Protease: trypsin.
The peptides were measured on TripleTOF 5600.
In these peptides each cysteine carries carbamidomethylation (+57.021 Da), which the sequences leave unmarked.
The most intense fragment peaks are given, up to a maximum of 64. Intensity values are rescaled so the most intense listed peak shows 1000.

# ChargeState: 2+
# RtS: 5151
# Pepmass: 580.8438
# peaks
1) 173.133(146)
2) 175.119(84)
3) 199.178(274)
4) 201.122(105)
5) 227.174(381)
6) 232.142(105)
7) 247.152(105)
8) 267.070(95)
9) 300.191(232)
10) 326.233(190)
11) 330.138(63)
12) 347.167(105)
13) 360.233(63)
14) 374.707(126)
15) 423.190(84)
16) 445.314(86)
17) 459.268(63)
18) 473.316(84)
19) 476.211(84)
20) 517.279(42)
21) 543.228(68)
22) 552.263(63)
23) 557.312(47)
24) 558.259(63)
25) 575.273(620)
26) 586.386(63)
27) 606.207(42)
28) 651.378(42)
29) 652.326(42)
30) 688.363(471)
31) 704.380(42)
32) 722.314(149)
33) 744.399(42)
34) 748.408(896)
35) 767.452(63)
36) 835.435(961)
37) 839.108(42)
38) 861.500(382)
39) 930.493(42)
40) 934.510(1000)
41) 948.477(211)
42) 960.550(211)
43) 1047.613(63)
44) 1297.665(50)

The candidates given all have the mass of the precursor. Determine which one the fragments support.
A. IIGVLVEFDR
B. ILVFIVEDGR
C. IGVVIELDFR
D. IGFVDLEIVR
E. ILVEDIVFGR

Candidate B. Tally of matched b and y ions: 3 for A, 11 for B, 1 for C, 1 for D and 5 for E.

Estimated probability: 99%
Fragment matches:
- y1, 175.119
- y2, 232.142
- y3, 347.167
- y4, 476.211
- y5, 575.273
- y6, 688.363
- y7, 835.435
- y8, 934.510
- b2, 227.174
- b4, 473.316
- b5, 586.386
- y3-NH3, 330.138
- y5-NH3, 558.259
- a2, 199.178